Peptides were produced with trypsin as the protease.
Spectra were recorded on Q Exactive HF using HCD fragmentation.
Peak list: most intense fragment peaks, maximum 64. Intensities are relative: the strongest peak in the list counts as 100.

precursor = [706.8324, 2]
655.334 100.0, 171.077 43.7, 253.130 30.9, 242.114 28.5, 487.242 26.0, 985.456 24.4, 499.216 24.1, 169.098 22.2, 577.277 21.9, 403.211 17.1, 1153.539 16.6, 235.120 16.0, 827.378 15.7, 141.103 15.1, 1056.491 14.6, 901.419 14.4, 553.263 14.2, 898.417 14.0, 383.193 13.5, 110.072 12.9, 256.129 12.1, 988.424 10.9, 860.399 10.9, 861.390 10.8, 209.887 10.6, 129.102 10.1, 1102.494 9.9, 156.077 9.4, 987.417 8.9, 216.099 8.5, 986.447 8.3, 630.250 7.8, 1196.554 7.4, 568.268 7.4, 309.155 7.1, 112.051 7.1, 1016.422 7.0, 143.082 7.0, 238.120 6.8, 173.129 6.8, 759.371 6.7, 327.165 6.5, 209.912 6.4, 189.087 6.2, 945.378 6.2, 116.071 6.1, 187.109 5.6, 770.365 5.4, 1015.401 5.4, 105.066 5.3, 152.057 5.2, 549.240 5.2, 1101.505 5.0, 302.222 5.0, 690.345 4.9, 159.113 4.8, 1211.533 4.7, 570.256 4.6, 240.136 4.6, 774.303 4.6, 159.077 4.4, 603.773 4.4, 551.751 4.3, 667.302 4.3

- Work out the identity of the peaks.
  [(655.33, "y6"), (171.08, "b2-H2O"), (253.13, "y2"), (242.11, "b3-H2O"), (487.24, "y4"), (985.46, "y10"), (499.22, "internal PASAGD"), (169.10, "internal AP"), (577.28, "y12^2"), (403.21, "internal PAPH"), (1153.54, "y12"), (235.12, "y2-H2O"), (827.38, "y8"), (141.10, "internal AP-CO"), (1056.49, "y11"), (898.42, "y9"), (110.07, "imm. H"), (256.13, "internal PAS"), (156.08, "y1"), (216.10, "internal SAG"), (568.27, "b7-H2O"), (238.12, "internal PAS-H2O"), (327.17, "internal APAS"), (189.09, "b2"), (770.37, "y7"), (240.14, "internal APA"), (159.08, "internal AS")]

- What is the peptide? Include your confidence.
  STAPASAGDPAPHPH - 99%

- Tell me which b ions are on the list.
  b2.

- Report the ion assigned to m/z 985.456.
  Ion y10 is the peak at m/z 985.456: the last 10 residues (SAGDPAPHPH), charge 1+.

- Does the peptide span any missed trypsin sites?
  No.